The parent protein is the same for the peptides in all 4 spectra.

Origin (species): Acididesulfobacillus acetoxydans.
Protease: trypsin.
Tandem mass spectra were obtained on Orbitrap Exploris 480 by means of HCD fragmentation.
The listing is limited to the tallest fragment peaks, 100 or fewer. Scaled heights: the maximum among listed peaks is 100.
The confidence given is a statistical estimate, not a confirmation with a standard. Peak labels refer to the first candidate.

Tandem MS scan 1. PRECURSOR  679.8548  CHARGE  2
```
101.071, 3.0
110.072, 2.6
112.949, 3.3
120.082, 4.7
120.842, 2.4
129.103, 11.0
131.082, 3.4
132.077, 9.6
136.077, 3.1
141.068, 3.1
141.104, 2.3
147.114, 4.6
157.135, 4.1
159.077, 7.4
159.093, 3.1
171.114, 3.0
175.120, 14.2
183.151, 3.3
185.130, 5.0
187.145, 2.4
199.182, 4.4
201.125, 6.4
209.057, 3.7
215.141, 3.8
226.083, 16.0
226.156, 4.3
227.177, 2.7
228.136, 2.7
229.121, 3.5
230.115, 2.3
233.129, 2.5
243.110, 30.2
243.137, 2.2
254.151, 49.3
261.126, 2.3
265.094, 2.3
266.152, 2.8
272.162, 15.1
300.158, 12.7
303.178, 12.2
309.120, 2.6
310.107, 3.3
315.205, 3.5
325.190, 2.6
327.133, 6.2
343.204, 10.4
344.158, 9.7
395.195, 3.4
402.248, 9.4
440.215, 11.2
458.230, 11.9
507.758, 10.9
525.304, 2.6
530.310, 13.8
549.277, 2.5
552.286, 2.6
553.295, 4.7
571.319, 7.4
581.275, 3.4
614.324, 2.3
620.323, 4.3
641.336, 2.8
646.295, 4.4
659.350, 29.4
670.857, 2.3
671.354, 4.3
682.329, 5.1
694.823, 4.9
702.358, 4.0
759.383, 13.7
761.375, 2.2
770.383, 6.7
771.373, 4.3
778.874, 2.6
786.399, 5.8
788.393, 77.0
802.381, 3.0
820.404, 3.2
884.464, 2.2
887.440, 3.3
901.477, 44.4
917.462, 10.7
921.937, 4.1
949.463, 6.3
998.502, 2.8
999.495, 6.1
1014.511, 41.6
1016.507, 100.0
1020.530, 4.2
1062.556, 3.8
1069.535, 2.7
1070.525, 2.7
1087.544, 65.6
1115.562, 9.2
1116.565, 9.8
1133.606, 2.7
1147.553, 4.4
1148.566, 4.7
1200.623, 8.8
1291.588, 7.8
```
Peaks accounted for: imm(Q) = 101.071, a2 = 131.082, b2-H2O = 141.068, int(LA-CO) = 157.135, b2 = 159.077, y1 = 175.120, int(LA) = 185.130, int(TL-CO) = 187.145, int(DI-CO) = 201.125, int(TL) = 215.141, int(QV) = 228.136, int(DI) = 229.121, int(IE) = 243.137, b3-H2O = 254.151, b3 = 272.162, int(LAD) = 300.158, y2 = 303.178, b4-H2O = 325.190, y3 = 402.248, b5-H2O = 440.215, b5 = 458.230, y4 = 530.310, b6-H2O = 553.295, y5-H2O = 641.336, y5 = 659.350, y6-H2O = 770.383, y6-NH3 = 771.373, y6 = 788.393, y7 = 901.477, y8-H2O = 998.502, y8 = 1016.507, y9-H2O = 1069.535, y9-NH3 = 1070.525, y9 = 1087.544, y10 = 1200.623
Peptide candidates:
1. GTLADIEEQVQR (prob. 0.99)
Likely co-fragmented peptide: NQTPPAEWTWK, charge 2, m/z 679.33; its peaks: y1 = 147.114, b2 = 243.110, b3 = 344.158, y4 = 620.323, y6 = 820.404, y7 = 917.462, y8 = 1014.511, y9 = 1115.562

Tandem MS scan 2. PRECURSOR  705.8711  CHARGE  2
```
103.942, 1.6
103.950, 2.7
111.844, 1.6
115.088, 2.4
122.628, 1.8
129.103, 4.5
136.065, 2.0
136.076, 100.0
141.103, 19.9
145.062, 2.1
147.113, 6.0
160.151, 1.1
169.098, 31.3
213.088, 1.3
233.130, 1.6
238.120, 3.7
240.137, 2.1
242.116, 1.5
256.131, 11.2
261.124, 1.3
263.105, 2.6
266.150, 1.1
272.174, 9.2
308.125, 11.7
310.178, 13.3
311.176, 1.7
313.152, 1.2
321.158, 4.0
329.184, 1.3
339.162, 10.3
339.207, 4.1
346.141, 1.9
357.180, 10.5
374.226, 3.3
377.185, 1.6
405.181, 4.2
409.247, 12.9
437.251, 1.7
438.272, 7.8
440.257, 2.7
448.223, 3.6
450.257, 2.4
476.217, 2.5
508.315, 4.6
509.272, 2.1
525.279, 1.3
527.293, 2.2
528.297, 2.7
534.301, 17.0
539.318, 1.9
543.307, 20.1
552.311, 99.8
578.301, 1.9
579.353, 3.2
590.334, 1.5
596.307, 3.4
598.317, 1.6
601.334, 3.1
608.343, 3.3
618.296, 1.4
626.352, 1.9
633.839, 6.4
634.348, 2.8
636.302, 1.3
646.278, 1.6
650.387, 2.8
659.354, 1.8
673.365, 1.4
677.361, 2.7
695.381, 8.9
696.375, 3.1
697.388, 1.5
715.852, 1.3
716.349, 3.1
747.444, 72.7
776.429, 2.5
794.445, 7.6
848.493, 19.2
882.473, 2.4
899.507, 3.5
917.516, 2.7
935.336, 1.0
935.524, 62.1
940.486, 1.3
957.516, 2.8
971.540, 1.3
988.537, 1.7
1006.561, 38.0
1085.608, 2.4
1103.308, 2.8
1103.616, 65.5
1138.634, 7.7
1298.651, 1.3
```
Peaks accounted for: y1-H2O = 129.103, imm(Y) = 136.076, int(PA-CO) = 141.103, b2 = 145.062, y1 = 147.113, int(PA) = 169.098, int(YP-CO) = 233.130, int(PAS-H2O) = 238.120, int(PAA) = 240.137, int(PAS) = 256.131, int(YP) = 261.124, b3 = 308.125, y2 = 310.178, int(PAAV) = 339.207, int(PAST) = 357.180, y7(2+) = 374.226, a4 = 377.185, b4 = 405.181, y3 = 409.247, int(PAAVV) = 438.272, a5 = 448.223, b5 = 476.217, y4 = 508.315, y11-H2O(2+) = 543.307, y11(2+) = 552.311, y5 = 579.353, int(PAAVVY) = 601.334, y12(2+) = 633.839, y6 = 650.387, y7 = 747.444, y8 = 848.493, y9-H2O = 917.516, y9 = 935.524, y10 = 1006.561, y11-H2O = 1085.608, y11 = 1103.616
Peptide candidates:
1. SGYPASTPAAVVYK (prob. 0.99)

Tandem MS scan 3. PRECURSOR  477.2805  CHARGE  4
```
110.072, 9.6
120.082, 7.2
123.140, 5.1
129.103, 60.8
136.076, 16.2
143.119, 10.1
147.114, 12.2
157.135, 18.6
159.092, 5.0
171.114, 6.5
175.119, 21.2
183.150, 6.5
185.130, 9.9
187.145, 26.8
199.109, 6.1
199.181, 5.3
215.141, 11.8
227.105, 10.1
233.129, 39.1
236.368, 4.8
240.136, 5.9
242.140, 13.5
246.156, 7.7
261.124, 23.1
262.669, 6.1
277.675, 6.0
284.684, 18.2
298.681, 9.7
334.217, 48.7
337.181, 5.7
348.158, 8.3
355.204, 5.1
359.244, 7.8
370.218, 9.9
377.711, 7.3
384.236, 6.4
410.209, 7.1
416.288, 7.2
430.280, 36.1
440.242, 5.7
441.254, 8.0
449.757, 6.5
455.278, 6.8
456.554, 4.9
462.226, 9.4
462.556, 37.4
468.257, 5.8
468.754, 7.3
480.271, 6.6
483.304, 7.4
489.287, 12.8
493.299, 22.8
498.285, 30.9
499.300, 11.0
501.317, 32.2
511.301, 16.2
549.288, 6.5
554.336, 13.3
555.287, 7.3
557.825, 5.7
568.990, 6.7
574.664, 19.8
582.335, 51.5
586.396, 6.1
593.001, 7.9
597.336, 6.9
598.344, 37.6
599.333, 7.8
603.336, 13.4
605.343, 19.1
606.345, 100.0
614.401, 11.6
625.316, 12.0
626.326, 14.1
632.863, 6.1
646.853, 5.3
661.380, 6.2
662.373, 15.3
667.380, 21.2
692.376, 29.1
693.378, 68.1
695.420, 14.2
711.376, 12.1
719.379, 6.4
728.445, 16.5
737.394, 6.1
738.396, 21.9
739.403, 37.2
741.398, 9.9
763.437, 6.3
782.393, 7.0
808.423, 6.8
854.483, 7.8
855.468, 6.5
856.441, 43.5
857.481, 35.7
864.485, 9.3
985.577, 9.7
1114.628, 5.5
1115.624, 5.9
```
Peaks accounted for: a2 = 157.135, y1 = 175.119, b2 = 185.130, y2 = 246.156, b6(2+) = 298.681, y3 = 359.244, y4 = 430.280, y9(2+) = 493.299, b5 = 499.300, y5 = 501.317, y10(2+) = 557.825, y16(3+) = 574.664, y11-H2O(2+) = 597.336, y17(3+) = 598.344, y11(2+) = 606.345, y6 = 614.401, b12(2+) = 646.853, b7 = 695.420, int(PEKENL) = 711.376, y7 = 728.445, y8 = 857.481, y9 = 985.577, y10 = 1114.628, y10 iso1 = 1115.624
Peptide candidates:
1. LAGRTPVPEKENLAALAR (prob. 0.99)

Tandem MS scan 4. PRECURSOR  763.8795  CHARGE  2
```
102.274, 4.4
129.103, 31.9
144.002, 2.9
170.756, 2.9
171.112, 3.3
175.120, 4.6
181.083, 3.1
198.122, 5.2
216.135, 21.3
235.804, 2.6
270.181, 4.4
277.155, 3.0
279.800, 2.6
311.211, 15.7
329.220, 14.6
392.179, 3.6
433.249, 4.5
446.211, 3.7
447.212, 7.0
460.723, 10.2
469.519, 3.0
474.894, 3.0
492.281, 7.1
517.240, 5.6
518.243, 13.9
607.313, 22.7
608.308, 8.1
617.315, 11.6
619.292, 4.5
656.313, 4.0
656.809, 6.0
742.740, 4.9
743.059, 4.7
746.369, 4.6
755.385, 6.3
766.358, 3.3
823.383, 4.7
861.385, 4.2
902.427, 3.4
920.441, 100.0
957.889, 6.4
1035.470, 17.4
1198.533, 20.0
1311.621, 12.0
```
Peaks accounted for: y1 = 175.120, b2-H2O = 198.122, b2 = 216.135, int(LY) = 277.155, b3-H2O = 311.211, b3 = 329.220, y8(2+) = 460.723, b4 = 492.281, y9(2+) = 518.243, b5 = 607.313, y5 = 619.292, y11(2+) = 656.313, y11(2+) iso1 = 656.809, y6 = 766.358, y7 = 823.383, y8-H2O = 902.427, y8 = 920.441, y9 = 1035.470, y10 = 1198.533, y11 = 1311.621
Peptide candidates:
1. SKLYDPGFSHGYR (prob. 0.99)

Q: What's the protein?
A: Cobalt-precorrin-4 C(11)-methyltransferase (DEACI_2575, A0A8S0WPG7).

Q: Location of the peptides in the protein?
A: LAGRTPVPEKENLAALAR (140-157), SGYPASTPAAVVYK (180-193), GTLADIEEQVQR (204-215), SKLYDPGFSHGYR (237-249).

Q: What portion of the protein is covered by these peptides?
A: Sequence coverage is 22% (57 of 254 residues).